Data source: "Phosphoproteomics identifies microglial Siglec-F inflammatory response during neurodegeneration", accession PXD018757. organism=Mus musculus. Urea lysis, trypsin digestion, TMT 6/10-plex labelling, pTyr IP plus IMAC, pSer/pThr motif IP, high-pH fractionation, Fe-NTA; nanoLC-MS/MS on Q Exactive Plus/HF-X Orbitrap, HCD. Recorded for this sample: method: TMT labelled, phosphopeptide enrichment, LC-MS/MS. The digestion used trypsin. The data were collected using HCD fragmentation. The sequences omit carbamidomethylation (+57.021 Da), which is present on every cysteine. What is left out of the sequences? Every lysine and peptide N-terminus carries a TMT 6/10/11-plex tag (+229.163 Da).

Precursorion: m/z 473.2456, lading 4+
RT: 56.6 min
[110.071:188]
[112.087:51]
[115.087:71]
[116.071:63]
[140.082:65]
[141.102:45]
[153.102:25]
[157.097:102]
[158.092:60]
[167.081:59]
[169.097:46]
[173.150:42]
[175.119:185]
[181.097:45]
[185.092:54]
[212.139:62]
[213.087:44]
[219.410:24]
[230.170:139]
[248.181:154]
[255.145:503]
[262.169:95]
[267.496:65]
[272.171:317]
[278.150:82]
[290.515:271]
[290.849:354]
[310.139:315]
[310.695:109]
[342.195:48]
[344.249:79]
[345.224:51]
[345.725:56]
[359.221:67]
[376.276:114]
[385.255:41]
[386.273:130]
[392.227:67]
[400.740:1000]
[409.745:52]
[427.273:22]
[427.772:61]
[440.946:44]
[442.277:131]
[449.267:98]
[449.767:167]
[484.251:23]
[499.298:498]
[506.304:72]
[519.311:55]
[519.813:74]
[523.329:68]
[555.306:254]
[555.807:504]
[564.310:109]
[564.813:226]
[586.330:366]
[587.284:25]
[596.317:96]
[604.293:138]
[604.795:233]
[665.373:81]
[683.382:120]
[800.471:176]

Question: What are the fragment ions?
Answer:
- y1, 175.119
- y2, 272.171
- y3, 385.255
- y4, 442.277
- y5, 499.298
- y6, 586.330
- y7, 683.382
- y7^2, 342.195
- b1, 386.273
- b2, 523.329
- b2^2, 262.169
- b3^2, 310.695
- b4^2, 359.221
- b8^2, 604.293
- y1-17, 158.092
- y2-17, 255.145
- y7-18, 665.373
- b2-17, 506.304
- b5-98, 800.471
- b5-98^2, 400.740
- b6-98^2, 449.267
- b8-98^2, 555.306
- int. PS-28, 157.097
- int. PS-18, 167.081
- int. PS, 185.092
- int. PD, 213.087
- int. PPD, 310.139
- H immonium, 110.071
- R-17 immonium, 112.087
- cleaved tag, 230.170

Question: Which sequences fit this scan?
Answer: RHPPT(ph)PPDPSGGLPR
Estimated confidence: confident, 99%